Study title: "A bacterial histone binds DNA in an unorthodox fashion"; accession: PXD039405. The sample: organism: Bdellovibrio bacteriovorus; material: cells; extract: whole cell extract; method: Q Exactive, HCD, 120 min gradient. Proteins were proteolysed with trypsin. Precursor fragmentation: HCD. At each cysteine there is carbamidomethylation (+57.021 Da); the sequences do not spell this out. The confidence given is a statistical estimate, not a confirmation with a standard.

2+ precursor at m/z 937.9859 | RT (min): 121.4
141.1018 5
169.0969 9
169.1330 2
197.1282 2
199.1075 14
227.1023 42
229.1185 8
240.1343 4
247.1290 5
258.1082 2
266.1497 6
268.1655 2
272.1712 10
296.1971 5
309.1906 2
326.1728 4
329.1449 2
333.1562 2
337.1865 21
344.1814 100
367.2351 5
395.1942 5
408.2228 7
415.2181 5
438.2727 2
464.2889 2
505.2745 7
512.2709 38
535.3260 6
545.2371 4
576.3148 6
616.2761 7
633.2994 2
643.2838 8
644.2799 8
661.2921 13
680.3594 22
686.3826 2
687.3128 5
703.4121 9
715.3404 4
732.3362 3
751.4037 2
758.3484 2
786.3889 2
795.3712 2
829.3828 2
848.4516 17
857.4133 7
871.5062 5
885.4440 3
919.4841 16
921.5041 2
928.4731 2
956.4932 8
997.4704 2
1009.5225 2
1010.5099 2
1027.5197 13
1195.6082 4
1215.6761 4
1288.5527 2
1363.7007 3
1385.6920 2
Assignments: int(AP-CO) (141.1018), int(AP) (169.0969), int(PV-CO) (169.1330), int(PV) (197.1282), int(PE-CO) (199.1075), int(PE) (227.1023), y_2-H2O (229.1185), int(AAP) (240.1343), y_2 (247.1290), int(GEA) (258.1082), int(PAP) (266.1497), int(APV) (268.1655), int(PVV) (296.1971), y_3-H2O (326.1728), int(GEAA) (329.1449), b_3 (333.1562), int(APAP) (337.1865), y_3 (344.1814), int(APVV) (367.2351), int(PAPE) (395.1942), y_4 (415.2181), int(PVVAP) (464.2889), int(PAPAPA) (505.2745), y_5 (512.2709), int(PVVAPA) (535.3260), a_7 (633.2994), b_7-H2O (643.2838), b_7 (661.2921), y_7 (680.3594), y_8 (751.4037), b_8 (758.3484), y_9 (848.4516), b_9 (857.4133), y_10 (919.4841), b_11 (1027.5197), b_13 (1195.6082), b_15 (1363.7007)
ID: FGQGEAAPVVAPAPAPAPEV 99%
Calculated mass: 1873.9574 Da; Precursor error: -0.1 ppm; Source protein: Outer membrane protein A (ompA, P0A911); Protein's organism: Escherichia coli